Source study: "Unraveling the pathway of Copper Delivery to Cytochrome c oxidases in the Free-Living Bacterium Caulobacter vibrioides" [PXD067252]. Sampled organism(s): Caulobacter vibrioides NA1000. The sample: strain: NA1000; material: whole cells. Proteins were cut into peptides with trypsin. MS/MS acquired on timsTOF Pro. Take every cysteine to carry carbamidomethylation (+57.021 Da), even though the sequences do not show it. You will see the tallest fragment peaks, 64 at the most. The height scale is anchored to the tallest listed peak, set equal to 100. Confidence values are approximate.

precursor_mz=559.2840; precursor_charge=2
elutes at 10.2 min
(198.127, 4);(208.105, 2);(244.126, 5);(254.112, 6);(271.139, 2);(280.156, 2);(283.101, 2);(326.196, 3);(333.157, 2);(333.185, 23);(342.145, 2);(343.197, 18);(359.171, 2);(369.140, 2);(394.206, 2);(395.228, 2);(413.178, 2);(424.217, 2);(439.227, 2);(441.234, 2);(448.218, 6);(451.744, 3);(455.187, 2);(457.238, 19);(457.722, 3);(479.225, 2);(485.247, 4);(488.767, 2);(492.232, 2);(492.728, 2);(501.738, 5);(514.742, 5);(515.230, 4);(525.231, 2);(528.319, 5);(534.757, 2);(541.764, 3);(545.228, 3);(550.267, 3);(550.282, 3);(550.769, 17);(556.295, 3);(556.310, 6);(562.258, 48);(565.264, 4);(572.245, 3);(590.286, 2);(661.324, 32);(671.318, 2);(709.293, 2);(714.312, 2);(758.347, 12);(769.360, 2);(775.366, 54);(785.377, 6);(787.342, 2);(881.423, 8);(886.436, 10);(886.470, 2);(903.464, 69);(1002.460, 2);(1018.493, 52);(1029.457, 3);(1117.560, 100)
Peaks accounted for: 333.19 y3; 343.20 b3; 439.23 b4-H2O; 448.22 y4; 457.24 b4; 545.23 y5-NH3; 550.28 precursor-H2O 2+; 550.77 precursor-NH3 2+; 556.31 b5; 562.26 y5; 661.32 y6; 758.35 y7-NH3; 775.37 y7; 785.38 b7; 886.44 y8-NH3; 903.46 y8; 1018.49 y9; 1117.56 precursor
Best candidate: VDKNVNDGTR
Estimated confidence: 0.99
Theoretical neutral mass: 1116.5523 Da
Intensity explained: 78%
Backbone bonds with an ion: 7 of 9
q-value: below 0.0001
Protein match: TonB-dependent receptor (CCNA_03574, A0A0H3CDQ6)
Protein positions: 238-247
Organism: Caulobacter vibrioides
Precursor neutral mass: 1116.553 Da
Order taken from the database: G8-R10